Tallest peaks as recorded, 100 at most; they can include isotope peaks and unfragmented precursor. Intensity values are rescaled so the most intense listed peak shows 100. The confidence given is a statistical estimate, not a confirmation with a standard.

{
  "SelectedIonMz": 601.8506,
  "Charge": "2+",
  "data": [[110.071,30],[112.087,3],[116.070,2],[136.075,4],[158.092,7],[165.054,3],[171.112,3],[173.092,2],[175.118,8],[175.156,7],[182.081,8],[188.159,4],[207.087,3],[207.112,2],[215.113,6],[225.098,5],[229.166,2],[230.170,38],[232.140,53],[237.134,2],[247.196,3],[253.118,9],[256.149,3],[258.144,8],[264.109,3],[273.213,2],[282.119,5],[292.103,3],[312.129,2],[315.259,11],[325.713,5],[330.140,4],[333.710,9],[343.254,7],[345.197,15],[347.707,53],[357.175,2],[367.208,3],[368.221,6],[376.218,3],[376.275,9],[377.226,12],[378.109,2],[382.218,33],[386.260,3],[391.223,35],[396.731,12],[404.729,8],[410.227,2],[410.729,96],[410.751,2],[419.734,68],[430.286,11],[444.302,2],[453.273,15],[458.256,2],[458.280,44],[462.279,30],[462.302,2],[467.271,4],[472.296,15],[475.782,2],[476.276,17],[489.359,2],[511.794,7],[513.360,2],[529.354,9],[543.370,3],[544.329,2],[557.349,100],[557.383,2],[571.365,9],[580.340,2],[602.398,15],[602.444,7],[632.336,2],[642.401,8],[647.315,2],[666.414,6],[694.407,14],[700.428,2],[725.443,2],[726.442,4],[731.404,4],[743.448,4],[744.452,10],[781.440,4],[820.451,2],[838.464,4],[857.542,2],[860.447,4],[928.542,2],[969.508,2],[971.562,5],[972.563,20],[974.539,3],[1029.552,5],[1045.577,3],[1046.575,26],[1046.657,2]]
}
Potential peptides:
#1 [TMT6plex]-IEVATLDGR (fairly confident)
Elemental formula: C49[13C]4H92N13[15N]O17
Mass error: -0.2 ppm
Cleavages seen: 7 of 8
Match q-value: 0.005
Protein match: Low-density lipoprotein receptor-related protein 2 (Lrp2, A2ARV4)
Location: 4168-4176
Observed mass: 1201.687 Da
Fragment annotation: 112.087 Imm-R-NH3, 158.092 y1-NH3, 175.118 y1, 215.113 y2-NH3, 230.170 whole tag, 232.140 y2, 315.259 a1, 330.140 y3-NH3, 343.254 b1, 444.302 a2, 472.296 b2, 543.370 a3, 571.365 b3, 632.336 y6, 642.401 b4, 725.443 b5-H2O, 731.404 y7, 743.448 b5, 860.447 y8, 971.562 b7

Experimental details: Taxon: Mus musculus. Sample conditions: strain: C57BL/6J; genotype: wild type. Protease for the digest: trypsin. The experiment used Orbitrap Fusion Lumos as its mass spectrometer.